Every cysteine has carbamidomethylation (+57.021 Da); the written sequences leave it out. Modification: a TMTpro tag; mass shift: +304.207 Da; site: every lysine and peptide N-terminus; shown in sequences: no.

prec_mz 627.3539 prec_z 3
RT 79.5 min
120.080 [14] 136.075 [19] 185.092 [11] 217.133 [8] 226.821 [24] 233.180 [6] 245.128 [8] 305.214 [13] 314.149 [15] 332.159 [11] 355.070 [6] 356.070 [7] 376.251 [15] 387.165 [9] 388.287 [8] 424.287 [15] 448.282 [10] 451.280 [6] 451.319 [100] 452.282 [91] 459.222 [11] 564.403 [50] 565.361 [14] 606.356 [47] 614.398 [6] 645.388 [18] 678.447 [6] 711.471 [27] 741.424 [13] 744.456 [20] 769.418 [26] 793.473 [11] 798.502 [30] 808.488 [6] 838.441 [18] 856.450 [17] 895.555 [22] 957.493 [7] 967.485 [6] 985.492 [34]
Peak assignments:
120.080: imm. F
136.075: imm. Y
185.092: int PS
305.214: whole tag
314.149: int PSF-H2O
332.159: int PSF
424.287: a1
448.282: y5++
451.319: y1
452.282: b1
564.403: y2
606.356: b3
711.471: y3
741.424: a4
769.418: b4
798.502: y4
838.441: b5-H2O
856.450: b5
895.555: y5
957.493: a6
967.485: b6-H2O
985.492: b6
Candidates:
* FPGYSEPSFIK: 99%
Mods: only the fixed ones
Elemental formula: C78[13C]14H136N14[15N]4O23
Theoretical neutral mass: 1879.0377 Da
Bonds covered: 9 of 10
Taxon: Bdellovibrio bacteriovorus
Residues whose order the peaks leave open: P2-G3

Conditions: Species: Bdellovibrio bacteriovorus HD100. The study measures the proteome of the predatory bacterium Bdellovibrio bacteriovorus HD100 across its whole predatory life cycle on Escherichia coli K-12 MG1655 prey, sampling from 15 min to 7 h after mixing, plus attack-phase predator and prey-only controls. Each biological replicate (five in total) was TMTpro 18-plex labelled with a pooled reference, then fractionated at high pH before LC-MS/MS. The proteins had been digested by trypsin. The experiment used Orbitrap Fusion Lumos as its mass spectrometer.